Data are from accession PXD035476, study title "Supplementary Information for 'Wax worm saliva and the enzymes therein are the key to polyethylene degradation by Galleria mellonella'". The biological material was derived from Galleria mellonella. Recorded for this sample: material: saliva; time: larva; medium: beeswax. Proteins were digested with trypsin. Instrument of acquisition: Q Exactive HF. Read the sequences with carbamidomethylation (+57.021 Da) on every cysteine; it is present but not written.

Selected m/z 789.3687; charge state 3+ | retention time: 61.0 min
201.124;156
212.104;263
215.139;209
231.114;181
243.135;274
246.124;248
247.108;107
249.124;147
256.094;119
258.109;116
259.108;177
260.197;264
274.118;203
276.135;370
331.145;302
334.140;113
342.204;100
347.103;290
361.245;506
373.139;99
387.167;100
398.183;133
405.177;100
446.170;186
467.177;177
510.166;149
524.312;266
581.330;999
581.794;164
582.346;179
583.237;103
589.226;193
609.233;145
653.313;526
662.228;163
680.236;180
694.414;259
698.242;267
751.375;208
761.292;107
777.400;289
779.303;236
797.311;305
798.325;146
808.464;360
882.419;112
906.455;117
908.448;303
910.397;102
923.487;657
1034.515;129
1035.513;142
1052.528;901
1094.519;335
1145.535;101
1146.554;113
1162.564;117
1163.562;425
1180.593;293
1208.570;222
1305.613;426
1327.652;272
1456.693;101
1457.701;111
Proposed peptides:
1) STYDCAVLEFQEDNLGYTLK	0.99
Modified residues: only the fixed ones; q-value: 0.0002; Measured neutral mass: 2365.084 Da; Order taken from the database: S1-D4, C5-A6, L19-K20
Annotation: y2+ 260.197 | y3+ 361.245 | y4+ 524.312 | y5+ 581.330 | y6+ 694.414 | y7+ 808.464 | y8+ 923.487 | y9+ 1052.528 | y10+ 1180.593 | y11+ 1327.652 | y12+ 1456.693 | b4+ 467.177 | b6+ 698.242 | b7+ 797.311 | b8+ 910.397 | y8-NH3+ 906.455 | y9-H2O+ 1034.515 | y10-H2O+ 1162.564 | y10-NH3+ 1163.562 | y10-H2O++ 581.794 | b3-H2O+ 334.140 | b6-H2O+ 680.236 | b7-H2O+ 779.303 | TL internal 215.139 | LE internal 243.135 | QE internal 258.109 | FQ internal 276.135 | CAV internal 331.145 | VLE internal 342.204 | DCA internal 347.103 | EFQ-H2O internal 387.167 | EFQ internal 405.177 | DCAV internal 446.170 | YDCA internal 510.166 | y9-H2O+ iso1 1035.513 | y12+ iso1 1457.701